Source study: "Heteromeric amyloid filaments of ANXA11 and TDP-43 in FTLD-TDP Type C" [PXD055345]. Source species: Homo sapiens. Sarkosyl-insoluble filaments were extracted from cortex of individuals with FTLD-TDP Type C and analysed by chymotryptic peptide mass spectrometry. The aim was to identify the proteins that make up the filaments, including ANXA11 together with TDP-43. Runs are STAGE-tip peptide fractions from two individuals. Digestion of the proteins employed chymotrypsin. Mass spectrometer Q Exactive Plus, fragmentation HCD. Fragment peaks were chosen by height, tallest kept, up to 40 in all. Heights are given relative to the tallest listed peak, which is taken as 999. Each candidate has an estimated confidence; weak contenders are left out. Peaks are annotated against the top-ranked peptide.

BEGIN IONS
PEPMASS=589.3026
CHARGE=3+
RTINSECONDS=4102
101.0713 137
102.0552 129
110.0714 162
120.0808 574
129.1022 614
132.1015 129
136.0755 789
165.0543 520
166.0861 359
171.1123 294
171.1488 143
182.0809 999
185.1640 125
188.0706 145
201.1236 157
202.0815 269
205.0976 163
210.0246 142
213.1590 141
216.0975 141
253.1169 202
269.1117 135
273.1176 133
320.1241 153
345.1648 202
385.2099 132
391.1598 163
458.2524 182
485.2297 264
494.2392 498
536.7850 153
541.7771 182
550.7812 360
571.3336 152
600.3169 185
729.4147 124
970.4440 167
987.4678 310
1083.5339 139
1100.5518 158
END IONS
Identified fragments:
  182.0809 y1
  253.1169 y2
  987.4678 b9
  494.2392 b9++
  1100.5518 b10
  550.7812 b10++
  600.3169 b11++
  970.4440 b9-NH3
  485.2297 b9-H2O++
  1083.5339 b10-NH3
  541.7771 b10-H2O++
  101.0713 a1
  185.1640 int IV-CO
  201.1236 int IS
  202.0815 int SN
  213.1590 int IV
  273.1176 int SNA
  385.2099 int GDIV
  102.0552 imm. E
  136.0755 imm. Y
Hits:
1. QTKVQETGDIVISNAY | probable
PTMs: none; Molecular formula: C76H124N20O28; Mass error: -1.9 ppm; Matched intensity: 54%; Protein: Peroxisomal multifunctional enzyme type 2 (HSD17B4, P51659); Location: 587-602; Precursor neutral mass: 1764.886 Da; Stretches of unproven order: Q1-D9, I12-N14